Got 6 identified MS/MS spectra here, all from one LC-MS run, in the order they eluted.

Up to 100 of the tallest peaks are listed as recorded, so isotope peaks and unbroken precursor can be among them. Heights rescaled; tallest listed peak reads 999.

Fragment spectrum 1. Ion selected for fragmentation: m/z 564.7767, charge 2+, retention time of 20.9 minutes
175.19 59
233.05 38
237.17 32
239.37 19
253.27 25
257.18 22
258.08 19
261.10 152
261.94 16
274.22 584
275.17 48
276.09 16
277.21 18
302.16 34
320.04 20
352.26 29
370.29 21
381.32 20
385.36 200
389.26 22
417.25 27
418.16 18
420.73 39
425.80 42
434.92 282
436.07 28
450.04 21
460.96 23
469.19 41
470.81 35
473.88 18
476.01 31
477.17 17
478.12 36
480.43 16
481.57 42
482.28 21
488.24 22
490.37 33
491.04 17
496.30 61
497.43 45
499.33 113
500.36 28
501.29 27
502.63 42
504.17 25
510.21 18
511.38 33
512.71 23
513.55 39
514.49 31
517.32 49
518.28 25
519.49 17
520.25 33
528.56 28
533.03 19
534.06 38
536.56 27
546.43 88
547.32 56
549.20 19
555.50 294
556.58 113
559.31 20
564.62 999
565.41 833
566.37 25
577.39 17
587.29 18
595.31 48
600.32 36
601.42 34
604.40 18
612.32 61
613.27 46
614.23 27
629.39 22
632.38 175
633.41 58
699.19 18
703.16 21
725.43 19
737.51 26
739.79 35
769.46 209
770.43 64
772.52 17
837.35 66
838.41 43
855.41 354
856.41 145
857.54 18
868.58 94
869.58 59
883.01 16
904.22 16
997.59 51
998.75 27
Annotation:
175.19,y1
274.22,y2
389.26,y3
517.32,y4
632.38,y5
769.46,y6
385.36,y6^2
868.58,y7
434.92,y7^2
997.59,y8
261.10,b2
612.32,b5
855.41,b7
257.18,y2-17
837.35,b7-18
233.05,a2
499.33,y4-18 or y8^2
555.50,precursor-18^2
633.41,y5 13C
770.43,y6 13C
856.41,b7 13C
869.58,y7 13C
998.75,y8 13C
Top candidate: MEVHDKDVR (99%)
Intensity explained: 44%

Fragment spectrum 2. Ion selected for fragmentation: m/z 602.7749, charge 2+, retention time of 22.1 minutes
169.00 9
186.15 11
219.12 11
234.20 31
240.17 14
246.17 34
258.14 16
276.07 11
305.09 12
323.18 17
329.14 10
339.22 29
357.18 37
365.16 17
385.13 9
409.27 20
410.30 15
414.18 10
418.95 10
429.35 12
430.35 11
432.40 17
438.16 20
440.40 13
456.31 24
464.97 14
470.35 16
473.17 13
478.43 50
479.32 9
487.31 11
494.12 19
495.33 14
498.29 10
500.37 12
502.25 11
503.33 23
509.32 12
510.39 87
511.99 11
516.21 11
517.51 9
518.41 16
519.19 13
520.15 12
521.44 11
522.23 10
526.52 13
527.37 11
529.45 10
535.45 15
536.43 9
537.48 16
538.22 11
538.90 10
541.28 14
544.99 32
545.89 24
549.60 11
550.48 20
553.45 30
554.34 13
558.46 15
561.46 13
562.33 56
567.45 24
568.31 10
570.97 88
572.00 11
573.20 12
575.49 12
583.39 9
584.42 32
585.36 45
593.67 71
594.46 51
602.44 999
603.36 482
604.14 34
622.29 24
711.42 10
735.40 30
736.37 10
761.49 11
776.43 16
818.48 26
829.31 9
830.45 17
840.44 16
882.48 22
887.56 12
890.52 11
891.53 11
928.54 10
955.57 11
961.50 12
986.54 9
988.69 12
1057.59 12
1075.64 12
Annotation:
234.20,y2
365.16,y3
494.12,y4
622.29,y5
735.40,y6
882.48,y7
510.39,y8^2
567.45,y9^2
186.15,b2
323.18,b3
470.35,b4
583.39,b5
711.42,b6
840.44,b7
169.00,b2-17
305.09,b3-18
593.67,precursor-18^2
736.37,y6 13C
Top candidate: ANHM[Oxidation]IQEMSK (99%)
Intensity explained: 13%

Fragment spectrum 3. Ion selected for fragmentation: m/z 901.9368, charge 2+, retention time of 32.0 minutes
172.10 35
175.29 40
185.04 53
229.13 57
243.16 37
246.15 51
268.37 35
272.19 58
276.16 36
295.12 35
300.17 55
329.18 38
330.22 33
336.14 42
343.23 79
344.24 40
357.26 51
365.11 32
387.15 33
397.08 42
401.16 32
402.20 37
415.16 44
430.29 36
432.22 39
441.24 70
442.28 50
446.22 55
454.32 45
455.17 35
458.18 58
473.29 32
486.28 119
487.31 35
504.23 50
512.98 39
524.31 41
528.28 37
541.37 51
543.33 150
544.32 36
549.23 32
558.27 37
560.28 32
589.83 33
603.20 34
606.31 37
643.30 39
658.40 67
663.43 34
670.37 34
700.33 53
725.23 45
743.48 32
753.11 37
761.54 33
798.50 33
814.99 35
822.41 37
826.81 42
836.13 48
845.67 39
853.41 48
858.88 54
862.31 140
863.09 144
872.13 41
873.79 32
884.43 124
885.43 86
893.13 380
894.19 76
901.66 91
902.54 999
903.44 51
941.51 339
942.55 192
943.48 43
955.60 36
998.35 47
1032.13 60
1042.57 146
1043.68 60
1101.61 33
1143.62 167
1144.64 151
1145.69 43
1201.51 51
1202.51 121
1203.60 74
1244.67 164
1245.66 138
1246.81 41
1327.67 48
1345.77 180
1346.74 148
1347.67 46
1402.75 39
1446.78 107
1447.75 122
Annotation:
175.29,y1
272.19,y2
343.23,y3
442.28,y4
543.33,y5
658.40,y6
941.51,y8
1042.57,y9
1143.62,y10
1244.67,y11
1345.77,y12
1446.78,y13
172.10,b2
229.13,b3
357.26,b4
458.18,b5
862.31,b9
1327.67,y12-18
441.24,b5-17
643.30,b7-17
329.18,a4
430.29,a5
893.13,precursor-18^2
544.32,y5 13C
942.55,y8 13C
1043.68,y9 13C
1144.64,y10 13C
1245.66,y11 13C
1346.74,y12 13C
Top candidate: NGGQTTTTTPWDTVAPR (99%)
Intensity explained: 42%

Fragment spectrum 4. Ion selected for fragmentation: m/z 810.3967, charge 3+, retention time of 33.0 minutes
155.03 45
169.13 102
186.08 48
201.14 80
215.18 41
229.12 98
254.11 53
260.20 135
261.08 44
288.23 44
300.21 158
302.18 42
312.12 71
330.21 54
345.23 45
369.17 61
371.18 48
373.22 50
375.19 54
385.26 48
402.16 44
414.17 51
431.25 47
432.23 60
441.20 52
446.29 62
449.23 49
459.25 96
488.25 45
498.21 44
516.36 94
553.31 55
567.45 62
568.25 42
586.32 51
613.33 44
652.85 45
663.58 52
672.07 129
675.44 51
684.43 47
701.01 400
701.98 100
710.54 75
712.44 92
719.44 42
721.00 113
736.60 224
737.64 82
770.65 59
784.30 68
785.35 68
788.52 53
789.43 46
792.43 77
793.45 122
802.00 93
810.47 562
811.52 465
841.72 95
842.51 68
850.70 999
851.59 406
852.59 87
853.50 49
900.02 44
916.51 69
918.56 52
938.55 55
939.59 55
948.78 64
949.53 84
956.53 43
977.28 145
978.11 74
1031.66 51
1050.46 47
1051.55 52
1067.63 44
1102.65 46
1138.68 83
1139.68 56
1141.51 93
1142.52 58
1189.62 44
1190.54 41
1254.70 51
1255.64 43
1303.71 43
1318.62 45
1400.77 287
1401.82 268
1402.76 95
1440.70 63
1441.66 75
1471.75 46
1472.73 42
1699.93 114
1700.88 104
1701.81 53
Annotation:
260.20,y2
375.19,y3
446.29,y4
675.44,y6
788.52,y7
916.51,y8
1031.66,y9
1102.65,y10
1189.62,y11
1303.71,y12
1400.77,y13
1471.75,y14
736.60,y14^2
802.00,y15^2
1699.93,y16
850.70,y16^2
900.02,y17^2
948.78,y18^2
977.28,y19^2
186.08,b3
330.21,b5
841.72,y16-18^2
169.13,b3-17
312.12,b5-18
459.25,b6-18
613.33,b8-18
712.44,b9-18
516.36,b7-18 or y9^2
701.01,y13^2 or y20^3
1190.54,y11 13C
1401.82,y13 13C
1472.73,y14 13C
1700.88,y16 13C
Top candidate: GGAGSFGPVPMAPNSADKINDADLK (99%)
Intensity explained: 43%

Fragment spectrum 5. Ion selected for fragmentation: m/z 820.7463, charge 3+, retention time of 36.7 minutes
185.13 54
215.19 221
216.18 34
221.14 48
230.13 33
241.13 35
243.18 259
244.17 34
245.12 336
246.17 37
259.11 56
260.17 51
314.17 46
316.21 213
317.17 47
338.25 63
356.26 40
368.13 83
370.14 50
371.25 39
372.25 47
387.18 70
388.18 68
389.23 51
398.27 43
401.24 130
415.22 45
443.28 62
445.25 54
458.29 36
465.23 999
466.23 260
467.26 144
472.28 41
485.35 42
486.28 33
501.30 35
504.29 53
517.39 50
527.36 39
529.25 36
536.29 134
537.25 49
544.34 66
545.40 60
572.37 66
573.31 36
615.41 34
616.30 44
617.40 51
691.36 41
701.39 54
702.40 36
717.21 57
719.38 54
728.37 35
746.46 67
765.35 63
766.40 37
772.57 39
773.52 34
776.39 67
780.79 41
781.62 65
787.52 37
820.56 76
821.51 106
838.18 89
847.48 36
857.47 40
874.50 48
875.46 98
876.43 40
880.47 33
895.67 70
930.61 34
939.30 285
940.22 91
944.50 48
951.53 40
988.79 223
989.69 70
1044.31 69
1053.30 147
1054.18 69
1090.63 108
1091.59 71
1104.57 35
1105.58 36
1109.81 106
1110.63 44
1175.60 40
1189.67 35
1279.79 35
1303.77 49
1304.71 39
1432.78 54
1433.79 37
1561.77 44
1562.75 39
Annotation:
504.29,y4
617.40,y5
746.46,y6
874.50,y7
1090.63,y9
1189.67,y10
1303.77,y11
1432.78,y12
1561.77,y13
781.62,y13^2
838.18,y14^2
895.67,y15^2
939.30,y16^2
988.79,y17^2
1053.30,y18^2
1109.81,y19^2
356.26,b3
485.35,b4
728.37,y6-18
338.25,b3-18
215.19,a2
1091.59,y9 13C
1304.71,y11 13C
1433.79,y12 13C
1562.75,y13 13C
Top candidate: EIIEVSDLEENVSEKEIDELK (99%)
Intensity explained: 26%

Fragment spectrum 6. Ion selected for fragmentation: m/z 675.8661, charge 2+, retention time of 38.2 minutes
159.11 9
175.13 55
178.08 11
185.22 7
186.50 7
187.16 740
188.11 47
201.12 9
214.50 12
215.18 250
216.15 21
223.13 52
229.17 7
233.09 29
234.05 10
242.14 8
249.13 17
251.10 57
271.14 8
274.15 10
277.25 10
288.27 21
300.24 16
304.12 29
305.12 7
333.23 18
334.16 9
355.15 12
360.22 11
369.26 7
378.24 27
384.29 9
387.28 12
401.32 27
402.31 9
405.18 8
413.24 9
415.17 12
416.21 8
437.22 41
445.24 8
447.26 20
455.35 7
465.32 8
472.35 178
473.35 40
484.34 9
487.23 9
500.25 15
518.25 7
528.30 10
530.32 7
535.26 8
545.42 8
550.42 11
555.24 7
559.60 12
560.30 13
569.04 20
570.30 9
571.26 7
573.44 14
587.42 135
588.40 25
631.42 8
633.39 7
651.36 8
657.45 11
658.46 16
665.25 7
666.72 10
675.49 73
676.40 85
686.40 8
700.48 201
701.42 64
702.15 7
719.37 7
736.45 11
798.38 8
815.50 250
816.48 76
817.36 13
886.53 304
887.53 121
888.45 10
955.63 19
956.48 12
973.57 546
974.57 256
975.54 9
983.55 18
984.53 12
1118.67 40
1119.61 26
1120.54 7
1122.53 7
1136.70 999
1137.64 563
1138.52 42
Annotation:
175.13,y1
288.27,y2
401.32,y3
472.35,y4
587.42,y5
700.48,y6
815.50,y7
886.53,y8
973.57,y9
1136.70,y10
569.04,y10^2
215.18,b2
378.24,b3
1118.67,y10-18
187.16,a2
437.22,a4
402.31,y3 13C
473.35,y4 13C
588.40,y5 13C
701.42,y6 13C
816.48,y7 13C
887.53,y8 13C
974.57,y9 13C
1137.64,y10 13C
Top candidate: TIYSADLDALIR (99%)
Intensity explained: 82%

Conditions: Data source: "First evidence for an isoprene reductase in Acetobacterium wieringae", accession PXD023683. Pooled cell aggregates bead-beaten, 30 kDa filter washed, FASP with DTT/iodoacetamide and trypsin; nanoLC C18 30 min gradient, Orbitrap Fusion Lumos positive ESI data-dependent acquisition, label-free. The sample: organism: enrichment culture (Acetobacterium wieringae and Comamonas sp.); material: cells; medium: H2/bicarbonate minimal medium; treatment: no isoprene; time: 10 days. Peptides were generated by digestion with trypsin. MS instrument: Orbitrap Fusion Lumos | fragmentation: HCD. Low-resolution MS/MS; allow 0.5 m/z on fragment masses.